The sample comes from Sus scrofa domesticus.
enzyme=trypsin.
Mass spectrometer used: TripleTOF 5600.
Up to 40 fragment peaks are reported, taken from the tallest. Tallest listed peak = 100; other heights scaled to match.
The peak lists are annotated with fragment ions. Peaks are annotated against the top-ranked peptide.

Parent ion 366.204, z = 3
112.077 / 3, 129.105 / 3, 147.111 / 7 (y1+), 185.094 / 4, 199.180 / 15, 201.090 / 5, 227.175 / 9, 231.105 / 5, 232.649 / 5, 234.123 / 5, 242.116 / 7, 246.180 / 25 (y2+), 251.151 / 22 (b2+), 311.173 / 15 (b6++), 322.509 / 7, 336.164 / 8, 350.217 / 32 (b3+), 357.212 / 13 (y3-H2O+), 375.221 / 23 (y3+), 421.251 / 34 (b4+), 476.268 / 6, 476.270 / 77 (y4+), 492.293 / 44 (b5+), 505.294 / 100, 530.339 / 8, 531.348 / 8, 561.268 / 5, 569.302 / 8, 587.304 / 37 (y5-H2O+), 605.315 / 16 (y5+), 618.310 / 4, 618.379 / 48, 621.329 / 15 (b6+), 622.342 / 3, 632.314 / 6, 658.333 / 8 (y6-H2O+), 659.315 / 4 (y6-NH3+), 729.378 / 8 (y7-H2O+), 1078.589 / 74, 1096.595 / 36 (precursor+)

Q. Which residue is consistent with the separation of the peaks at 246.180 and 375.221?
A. The gap equals 129.041 and corresponds to glutamate (E), which has a residue mass of 129.043.

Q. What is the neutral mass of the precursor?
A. Result 1095.590 Da; calc: (m/z − 1.00728) × 3.

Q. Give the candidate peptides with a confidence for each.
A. LHVAAETEVK (99%)

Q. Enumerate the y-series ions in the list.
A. y1, y2, y3, y4 and y5.

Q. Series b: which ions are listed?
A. b2, b3, b4, b5 and b6.

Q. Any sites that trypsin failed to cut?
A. No missed cleavages.

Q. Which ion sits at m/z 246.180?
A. Peak m/z 246.180 -> y2+: the last 2 residues (VK), charge 1+.